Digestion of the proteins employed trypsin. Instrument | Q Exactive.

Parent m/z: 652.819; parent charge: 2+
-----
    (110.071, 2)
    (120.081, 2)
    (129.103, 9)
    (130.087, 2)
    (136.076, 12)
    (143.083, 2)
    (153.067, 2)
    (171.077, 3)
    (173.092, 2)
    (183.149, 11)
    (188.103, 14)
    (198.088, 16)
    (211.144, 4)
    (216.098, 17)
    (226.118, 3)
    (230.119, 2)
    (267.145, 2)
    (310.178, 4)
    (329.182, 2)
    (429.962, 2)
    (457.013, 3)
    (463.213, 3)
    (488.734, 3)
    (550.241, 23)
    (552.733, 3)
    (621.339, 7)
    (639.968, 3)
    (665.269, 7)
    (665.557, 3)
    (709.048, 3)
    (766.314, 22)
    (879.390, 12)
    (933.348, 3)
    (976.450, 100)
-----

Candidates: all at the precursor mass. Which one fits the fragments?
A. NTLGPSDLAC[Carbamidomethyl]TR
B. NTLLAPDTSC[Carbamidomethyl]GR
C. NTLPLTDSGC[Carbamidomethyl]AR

Candidate C, NTLPLTDSGC[Carbamidomethyl]AR.

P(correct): 99%
Annotated peaks: y9 at 976.450; y5 at 550.241; y7 at 766.314; b2 at 216.098; b2-H2O at 198.088; a2 at 188.103; y8 at 879.390; int. LP-CO at 183.149; y6 at 665.269; int. LP at 211.144; y9++ at 488.734; y4 at 463.213; b3 at 329.182